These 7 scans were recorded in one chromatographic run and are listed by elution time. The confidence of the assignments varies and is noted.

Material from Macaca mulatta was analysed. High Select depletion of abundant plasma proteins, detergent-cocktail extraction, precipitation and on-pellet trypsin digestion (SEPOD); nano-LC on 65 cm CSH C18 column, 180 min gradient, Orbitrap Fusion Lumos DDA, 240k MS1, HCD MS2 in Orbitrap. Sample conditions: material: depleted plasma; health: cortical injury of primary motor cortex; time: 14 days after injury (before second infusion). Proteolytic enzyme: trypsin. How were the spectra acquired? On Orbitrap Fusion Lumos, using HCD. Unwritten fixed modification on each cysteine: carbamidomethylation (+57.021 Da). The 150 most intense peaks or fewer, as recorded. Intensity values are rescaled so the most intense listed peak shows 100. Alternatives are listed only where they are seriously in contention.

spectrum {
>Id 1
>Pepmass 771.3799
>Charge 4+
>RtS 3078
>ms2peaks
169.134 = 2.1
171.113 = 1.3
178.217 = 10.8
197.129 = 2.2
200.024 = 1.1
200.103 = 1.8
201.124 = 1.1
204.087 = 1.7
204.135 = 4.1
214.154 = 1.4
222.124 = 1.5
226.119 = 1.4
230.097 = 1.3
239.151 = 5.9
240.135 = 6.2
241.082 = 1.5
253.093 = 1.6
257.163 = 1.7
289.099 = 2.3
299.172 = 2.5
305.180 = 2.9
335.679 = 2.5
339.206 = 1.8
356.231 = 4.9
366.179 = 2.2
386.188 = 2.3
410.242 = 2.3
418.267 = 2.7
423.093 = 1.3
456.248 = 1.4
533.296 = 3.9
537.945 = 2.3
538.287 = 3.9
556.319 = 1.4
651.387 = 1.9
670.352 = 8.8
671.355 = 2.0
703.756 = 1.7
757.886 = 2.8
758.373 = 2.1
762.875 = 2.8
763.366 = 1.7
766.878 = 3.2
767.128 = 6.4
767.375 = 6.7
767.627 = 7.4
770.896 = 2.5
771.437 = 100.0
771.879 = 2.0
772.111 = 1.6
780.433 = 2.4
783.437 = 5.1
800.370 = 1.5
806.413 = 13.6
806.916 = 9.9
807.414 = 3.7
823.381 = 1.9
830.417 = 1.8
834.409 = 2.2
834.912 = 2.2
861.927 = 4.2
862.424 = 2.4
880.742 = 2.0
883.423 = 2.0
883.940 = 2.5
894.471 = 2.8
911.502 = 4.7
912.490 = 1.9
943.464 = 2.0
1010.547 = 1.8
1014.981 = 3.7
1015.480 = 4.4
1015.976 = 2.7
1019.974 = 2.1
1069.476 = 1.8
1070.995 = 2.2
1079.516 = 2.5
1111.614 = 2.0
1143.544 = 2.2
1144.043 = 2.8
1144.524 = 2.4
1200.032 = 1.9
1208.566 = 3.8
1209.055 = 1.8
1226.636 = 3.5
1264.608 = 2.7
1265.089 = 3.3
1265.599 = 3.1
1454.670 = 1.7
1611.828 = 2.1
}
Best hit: QKVAQLEEQCQEPCKDTVQIHDITGK
Estimated confidence: confident
Other candidates: none
Modifications: only the fixed ones
Calculated monoisotopic mass: 3081.4859 Da
Share of listed intensity explained: 46%
Backbone bonds with an ion: 17 of 25
Peak annotations: 204.14: y2, 305.18: y3, 418.27: y4, 533.30: y5, 670.35: y6, 335.68: y6^2+, 783.44: y7, 911.50: y8, 456.25: y8^2+, 1010.55: y9, 1111.61: y10, 556.32: y10^2+, 1226.64: y11, 757.89: y13^2+, 1611.83: y14, 806.41: y14^2+, 537.95: y14^3+, 1014.98: y17^2+, 1143.54: y19^2+, 1264.61: y21^2+, 257.16: b2, 356.23: b3, 767.38: b19^3+, 201.12: y4-17^2+, 894.47: y8-17, 861.93: y15-18^2+, 239.15: b2-18, 240.14: b2-17, 339.21: b3-17, 410.24: b4-17, 651.39: b6-17, 780.43: b7-17, 1454.67: b12-17, 766.88: parent-18^4+, 767.13: parent-17^4+, 171.11: internal VA, 200.10: internal AQ, 253.09: internal HD, 289.10: internal QC, 299.17: internal VAQ, 366.18: internal IHD, 386.19: internal PCK, 671.36: y6 isotope, 806.92: y14^2+ isotope, 807.41: y14^2+ 2nd isotope, 862.42: y15-18^2+ isotope, 1015.48: y17^2+ isotope, 1015.98: y17^2+ 2nd isotope, 1144.04: y19^2+ isotope

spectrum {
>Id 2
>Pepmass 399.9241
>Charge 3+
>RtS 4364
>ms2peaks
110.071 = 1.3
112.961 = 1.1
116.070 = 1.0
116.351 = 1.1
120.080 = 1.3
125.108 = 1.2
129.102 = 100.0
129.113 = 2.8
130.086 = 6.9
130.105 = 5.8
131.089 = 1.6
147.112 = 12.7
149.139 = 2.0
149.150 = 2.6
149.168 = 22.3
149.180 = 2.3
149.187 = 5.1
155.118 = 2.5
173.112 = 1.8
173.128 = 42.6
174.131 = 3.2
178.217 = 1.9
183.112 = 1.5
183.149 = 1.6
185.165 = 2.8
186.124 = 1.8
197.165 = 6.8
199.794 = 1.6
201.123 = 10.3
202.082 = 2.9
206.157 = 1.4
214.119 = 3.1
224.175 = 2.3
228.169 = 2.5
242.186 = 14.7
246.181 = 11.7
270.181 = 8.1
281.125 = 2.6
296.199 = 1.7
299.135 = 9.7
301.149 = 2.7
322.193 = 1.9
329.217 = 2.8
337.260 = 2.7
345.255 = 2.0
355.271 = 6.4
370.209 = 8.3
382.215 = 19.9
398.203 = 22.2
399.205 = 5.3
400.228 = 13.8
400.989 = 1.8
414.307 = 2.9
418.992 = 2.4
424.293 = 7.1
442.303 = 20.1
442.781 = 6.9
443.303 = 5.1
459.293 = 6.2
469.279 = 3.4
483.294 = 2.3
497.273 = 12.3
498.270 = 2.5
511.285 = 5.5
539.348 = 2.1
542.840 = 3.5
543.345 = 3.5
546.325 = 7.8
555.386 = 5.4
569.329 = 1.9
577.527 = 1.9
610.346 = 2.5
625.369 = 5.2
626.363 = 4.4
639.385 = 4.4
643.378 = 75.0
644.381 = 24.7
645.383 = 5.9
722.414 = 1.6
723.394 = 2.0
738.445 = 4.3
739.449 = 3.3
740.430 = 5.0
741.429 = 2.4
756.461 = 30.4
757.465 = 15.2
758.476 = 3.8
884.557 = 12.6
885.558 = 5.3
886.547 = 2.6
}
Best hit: LSLKLPSNVVK
Estimated confidence: confident
Other candidates: none
Modifications: none
Calculated monoisotopic mass: 1196.7493 Da
Share of listed intensity explained: 75%
Backbone bonds with an ion: 10 of 10
Peak annotations: 147.11: y1, 246.18: y2, 173.13: y3^2+, 459.29: y4, 546.33: y5, 643.38: y6, 322.19: y6^2+, 756.46: y7, 884.56: y8, 442.78: y8^2+, 542.84: y10^2+, 201.12: b2, 442.30: b4, 555.39: b5, 129.10: y1-18, 130.09: y1-17, 228.17: y2-18, 625.37: y6-18, 738.45: y7-18, 183.11: b2-18, 296.20: b3-18, 424.29: b4-18, 414.31: a4, 186.12: internal NV-28, 202.08: internal SN, 214.12: internal NV, 242.19: internal LK, 281.13: internal PSN-18, 299.14: internal PSN, 301.15: internal SNV, 329.22: internal SLK, 355.27: internal LKL, 398.20: internal PSNV, 497.27: internal PSNVV, 130.11: y1-18 isotope, 131.09: y1-17 isotope, 399.21: internal PSNV isotope, 443.30: b4 isotope, 543.35: y10^2+ isotope, 644.38: y6 isotope, 645.38: y6 2nd isotope, 739.45: y7-18 isotope, 757.47: y7 isotope, 885.56: y8 isotope

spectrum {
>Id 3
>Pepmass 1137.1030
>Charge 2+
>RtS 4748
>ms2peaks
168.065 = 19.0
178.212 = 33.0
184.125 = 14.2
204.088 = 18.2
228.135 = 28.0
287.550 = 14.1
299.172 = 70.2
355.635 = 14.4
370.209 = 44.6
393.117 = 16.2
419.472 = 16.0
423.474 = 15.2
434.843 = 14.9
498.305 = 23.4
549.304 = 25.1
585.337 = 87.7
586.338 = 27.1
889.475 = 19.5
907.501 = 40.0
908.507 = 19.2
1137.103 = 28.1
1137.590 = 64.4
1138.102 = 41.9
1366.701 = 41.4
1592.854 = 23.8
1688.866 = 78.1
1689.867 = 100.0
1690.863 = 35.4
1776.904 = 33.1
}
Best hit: LNAAKSPPQPQKVTSLLGCTY
Estimated confidence: fairly confident
Other candidates: none
Modifications: only the fixed ones
Calculated monoisotopic mass: 2272.1886 Da
Share of listed intensity explained: 62%
Backbone bonds with an ion: 6 of 20
Peak annotations: 1366.70: y12, 1688.87: y15, 228.14: b2, 299.17: b3, 370.21: b4, 498.31: b5, 585.34: b6, 907.50: b9, 1137.10: parent^2+, 586.34: b6 isotope, 908.51: b9 isotope, 1689.87: y15 isotope, 1690.86: y15 2nd isotope

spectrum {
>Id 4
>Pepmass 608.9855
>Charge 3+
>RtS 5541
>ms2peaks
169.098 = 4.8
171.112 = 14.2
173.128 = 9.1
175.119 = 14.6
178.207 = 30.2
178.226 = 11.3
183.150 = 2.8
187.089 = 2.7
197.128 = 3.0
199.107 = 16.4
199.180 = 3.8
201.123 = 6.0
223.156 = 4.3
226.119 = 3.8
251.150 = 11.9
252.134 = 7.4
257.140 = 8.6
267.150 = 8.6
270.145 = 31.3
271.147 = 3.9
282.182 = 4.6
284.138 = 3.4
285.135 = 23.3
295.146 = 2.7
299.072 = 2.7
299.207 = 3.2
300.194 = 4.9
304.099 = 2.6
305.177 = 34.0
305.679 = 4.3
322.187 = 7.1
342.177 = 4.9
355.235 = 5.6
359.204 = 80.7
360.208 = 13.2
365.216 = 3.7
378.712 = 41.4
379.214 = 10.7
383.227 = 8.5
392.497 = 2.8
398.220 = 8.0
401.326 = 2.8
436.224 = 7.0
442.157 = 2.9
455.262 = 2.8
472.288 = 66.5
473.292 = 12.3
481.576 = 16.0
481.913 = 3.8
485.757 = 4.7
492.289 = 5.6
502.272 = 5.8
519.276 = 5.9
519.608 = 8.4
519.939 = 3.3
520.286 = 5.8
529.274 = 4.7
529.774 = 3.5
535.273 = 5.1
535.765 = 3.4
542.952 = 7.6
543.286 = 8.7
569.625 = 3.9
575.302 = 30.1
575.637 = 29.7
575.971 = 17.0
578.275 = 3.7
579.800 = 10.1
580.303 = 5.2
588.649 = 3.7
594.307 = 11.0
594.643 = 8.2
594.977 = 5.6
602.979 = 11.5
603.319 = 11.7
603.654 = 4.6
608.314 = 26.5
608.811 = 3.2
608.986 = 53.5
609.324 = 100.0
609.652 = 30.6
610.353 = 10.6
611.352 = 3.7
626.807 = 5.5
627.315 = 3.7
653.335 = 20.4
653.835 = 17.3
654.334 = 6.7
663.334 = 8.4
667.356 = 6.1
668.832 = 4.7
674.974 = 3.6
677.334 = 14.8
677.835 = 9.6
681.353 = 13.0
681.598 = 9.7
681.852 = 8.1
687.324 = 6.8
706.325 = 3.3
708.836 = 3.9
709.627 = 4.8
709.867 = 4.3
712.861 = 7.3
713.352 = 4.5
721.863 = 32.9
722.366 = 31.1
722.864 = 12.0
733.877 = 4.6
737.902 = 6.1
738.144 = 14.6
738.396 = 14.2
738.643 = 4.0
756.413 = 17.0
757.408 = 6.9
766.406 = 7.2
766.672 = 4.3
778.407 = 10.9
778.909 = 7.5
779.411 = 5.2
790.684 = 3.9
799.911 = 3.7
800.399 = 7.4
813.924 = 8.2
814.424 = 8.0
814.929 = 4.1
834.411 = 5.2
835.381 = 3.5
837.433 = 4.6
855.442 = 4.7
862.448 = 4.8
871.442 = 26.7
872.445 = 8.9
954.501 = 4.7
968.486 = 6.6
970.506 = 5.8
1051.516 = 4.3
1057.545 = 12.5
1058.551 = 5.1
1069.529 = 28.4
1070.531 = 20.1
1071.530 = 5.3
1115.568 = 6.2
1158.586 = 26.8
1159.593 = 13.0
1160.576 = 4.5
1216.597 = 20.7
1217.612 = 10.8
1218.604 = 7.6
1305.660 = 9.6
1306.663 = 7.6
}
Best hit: TPALHFTSVDFHLPSR
Estimated confidence: confident
Other candidates: none
Modifications: none
Calculated monoisotopic mass: 1823.9319 Da
Share of listed intensity explained: 73%
Backbone bonds with an ion: 14 of 15
Peak annotations: 175.12: y1, 359.20: y3, 472.29: y4, 305.18: y5^2+, 756.41: y6, 378.71: y6^2+, 871.44: y7, 436.22: y7^2+, 970.51: y8, 485.76: y8^2+, 1057.55: y9, 529.27: y9^2+, 1158.59: y10, 579.80: y10^2+, 1305.66: y11, 653.34: y11^2+, 721.86: y12^2+, 778.41: y13^2+, 813.92: y14^2+, 542.95: y14^3+, 862.45: y15^2+, 575.30: y15^3+, 199.11: b2, 270.15: b3, 383.23: b4, 667.36: b6, 855.44: b8, 954.50: b9, 1069.53: b10, 535.27: b10^2+, 1216.60: b11, 677.33: b12^2+, 733.88: b13^2+, 342.18: y3-17, 455.26: y4-17, 738.40: y6-18, 712.86: y12-18^2+, 713.35: y12-17^2+, 252.13: b3-18, 365.22: b4-18, 502.27: b5-18, 837.43: b8-18, 1051.52: b10-18, 171.11: a2, 355.24: a4, 602.98: parent-18^3+, 608.99: parent^3+, 169.10: internal PA, 223.16: internal LH-28, 251.15: internal LH, 257.14: internal HF-28, 282.18: internal PAL, 285.14: internal HF, 322.19: internal ALH, 398.22: internal LHF, 271.15: b3 isotope, 305.68: y5^2+ isotope, 360.21: y3 isotope, 379.21: y6^2+ isotope, 473.29: y4 isotope, 529.77: y9^2+ isotope, 543.29: y14^3+ isotope, 575.64: y15^3+ isotope, 575.97: y15^3+ 2nd isotope, 580.30: y10^2+ isotope, 603.32: parent-18^3+ isotope, 603.65: parent-18^3+ 2nd isotope, 609.32: parent^3+ isotope, 653.84: y11^2+ isotope, 654.33: y11^2+ 2nd isotope, 677.84: b12^2+ isotope, 722.37: y12^2+ isotope, 722.86: y12^2+ 2nd isotope, 778.91: y13^2+ isotope, 779.41: y13^2+ 2nd isotope, 814.42: y14^2+ isotope, 814.93: y14^2+ 2nd isotope, 872.45: y7 isotope, 1058.55: y9 isotope, 1070.53: b10 isotope, 1071.53: b10 2nd isotope, 1159.59: y10 isotope, 1306.66: y11 isotope

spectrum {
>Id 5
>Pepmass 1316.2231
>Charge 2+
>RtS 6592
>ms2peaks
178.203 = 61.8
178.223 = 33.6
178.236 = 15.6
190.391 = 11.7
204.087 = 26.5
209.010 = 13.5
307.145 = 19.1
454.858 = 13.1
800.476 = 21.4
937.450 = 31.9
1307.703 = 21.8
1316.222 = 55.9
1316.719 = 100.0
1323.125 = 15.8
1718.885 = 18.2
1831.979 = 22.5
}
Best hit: IYHSHIDAPKDIASGLIGPLIICK
Estimated confidence: tentative
Other candidates: none
Peak annotations: 307.15: y2, 800.48: y7, 937.45: b8, 1718.89: b16, 1831.98: b17, 1307.70: parent-17^2+, 1316.22: parent^2+, 1316.72: parent^2+ isotope

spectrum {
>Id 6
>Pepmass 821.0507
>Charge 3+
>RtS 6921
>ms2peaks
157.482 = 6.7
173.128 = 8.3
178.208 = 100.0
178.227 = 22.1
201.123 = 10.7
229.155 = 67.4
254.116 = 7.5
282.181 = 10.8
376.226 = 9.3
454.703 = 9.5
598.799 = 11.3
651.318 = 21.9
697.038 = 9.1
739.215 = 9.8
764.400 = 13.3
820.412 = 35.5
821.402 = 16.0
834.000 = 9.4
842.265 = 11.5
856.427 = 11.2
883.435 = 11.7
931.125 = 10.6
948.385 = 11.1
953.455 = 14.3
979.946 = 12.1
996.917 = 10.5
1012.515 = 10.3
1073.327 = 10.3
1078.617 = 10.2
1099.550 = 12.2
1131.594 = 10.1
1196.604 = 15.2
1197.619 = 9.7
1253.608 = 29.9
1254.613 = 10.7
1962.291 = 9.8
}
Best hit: VTVSCSGGMSLEGPSTFLCGSSLK
Estimated confidence: fairly confident
Other candidates: none
Modifications: only the fixed ones
Calculated monoisotopic mass: 2460.1335 Da
Share of listed intensity explained: 28%
Backbone bonds with an ion: 7 of 23
Peak annotations: 651.32: y6, 764.40: y7, 1012.52: y9, 1099.55: y10, 1196.60: y11, 598.80: y11^2+, 1253.61: y12, 201.12: b2, 282.18: b3-18, 948.39: b10-18, 173.13: a2, 1254.61: y12 isotope

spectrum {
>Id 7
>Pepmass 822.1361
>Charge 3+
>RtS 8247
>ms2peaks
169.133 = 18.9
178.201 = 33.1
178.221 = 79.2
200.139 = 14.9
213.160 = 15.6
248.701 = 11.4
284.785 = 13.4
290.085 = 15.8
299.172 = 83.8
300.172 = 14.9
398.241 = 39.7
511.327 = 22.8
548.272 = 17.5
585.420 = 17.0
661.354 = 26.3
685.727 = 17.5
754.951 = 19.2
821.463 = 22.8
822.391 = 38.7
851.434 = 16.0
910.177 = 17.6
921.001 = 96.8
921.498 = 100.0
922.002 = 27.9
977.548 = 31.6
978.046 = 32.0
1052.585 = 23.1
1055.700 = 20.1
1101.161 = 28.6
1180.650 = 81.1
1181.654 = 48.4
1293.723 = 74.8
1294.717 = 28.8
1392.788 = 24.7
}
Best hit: VAQVIIPSTYVLGATNHDIALLR
Estimated confidence: fairly confident
Other candidates: none
Modifications: none
Calculated monoisotopic mass: 2463.3849 Da
Share of listed intensity explained: 69%
Backbone bonds with an ion: 9 of 22
Peak annotations: 585.42: y5, 1052.59: y9, 1180.65: y11, 1293.72: y12, 1392.79: y13, 921.00: y17^2+, 977.55: y18^2+, 299.17: b3, 398.24: b4, 511.33: b5, 213.16: internal VI, 548.27: internal PSTYV, 661.35: internal PSTYVL, 300.17: b3 isotope, 921.50: y17^2+ isotope, 922.00: y17^2+ 2nd isotope, 978.05: y18^2+ isotope, 1181.65: y11 isotope, 1294.72: y12 isotope